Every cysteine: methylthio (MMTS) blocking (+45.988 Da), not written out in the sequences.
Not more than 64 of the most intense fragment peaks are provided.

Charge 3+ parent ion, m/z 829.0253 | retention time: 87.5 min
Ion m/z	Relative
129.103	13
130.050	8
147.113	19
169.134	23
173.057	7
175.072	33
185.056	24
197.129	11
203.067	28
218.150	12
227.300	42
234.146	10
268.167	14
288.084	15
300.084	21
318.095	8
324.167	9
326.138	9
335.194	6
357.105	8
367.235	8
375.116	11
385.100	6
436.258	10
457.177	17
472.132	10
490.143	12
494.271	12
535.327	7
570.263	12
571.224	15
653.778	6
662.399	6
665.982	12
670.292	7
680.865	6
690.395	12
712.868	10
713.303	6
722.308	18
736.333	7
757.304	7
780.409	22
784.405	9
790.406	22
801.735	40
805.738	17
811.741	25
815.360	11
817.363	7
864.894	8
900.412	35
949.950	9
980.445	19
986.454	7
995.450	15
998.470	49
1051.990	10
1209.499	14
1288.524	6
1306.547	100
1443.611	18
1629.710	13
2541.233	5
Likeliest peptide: DSDGDPVAVSVHPGGDYFVCSTSK (firm, 99%)
Modified residues: only the fixed ones | Monoisotopic mass: 2484.0573 Da | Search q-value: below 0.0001 | Order not fixed by the main ion series: D1-S2, S10-V11, G14-Y17, C20-S21
Explained peaks:
147.113,y1 +K
234.146,y2 +S
335.194,y3 +T
571.224,y5 +CS
670.292,y6 +V
817.363,y7 +F
1209.499,y11
1306.547,y12 +P
653.778,y12 2+
1443.611,y13 +H
722.308,y13 2+
1629.710,y15 +SV
815.360,y15 2+
864.894,y16 2+ +V
900.412,y17 2+ +A
949.950,y18 2+ +V
998.470,y19 2+ +P
203.067,b2 +DS
318.095,b3 +D
375.116,b4 +G
490.143,b5 +D
757.304,b8 +PVA
129.103,y1-H2O
713.303,y13-H2O 2+
185.056,b2-H2O
300.084,b3-H2O
357.105,b4-H2O
472.132,b5-H2O
175.072,a2
169.134,internal PV-CO
173.057,internal DG
197.129,internal PV
268.167,internal PVA
288.084,internal DGD
324.167,internal SVH
367.235,internal PVAV

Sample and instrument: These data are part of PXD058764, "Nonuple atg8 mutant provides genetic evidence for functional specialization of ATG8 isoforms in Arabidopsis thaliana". The analysed material came from Arabidopsis thaliana. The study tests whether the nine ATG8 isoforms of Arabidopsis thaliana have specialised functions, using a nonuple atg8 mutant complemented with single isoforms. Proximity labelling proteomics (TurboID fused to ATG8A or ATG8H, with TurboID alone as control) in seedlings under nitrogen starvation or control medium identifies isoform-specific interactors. Recorded for this sample: strain: Col-0; material: seedlings, 7-day-old; extract: streptavidin pull-down of biotinylated proteins, on-bead trypsin digest. Digest: trypsin. Spectra were acquired by HCD fragmentation; the instrument was Orbitrap Exploris 480.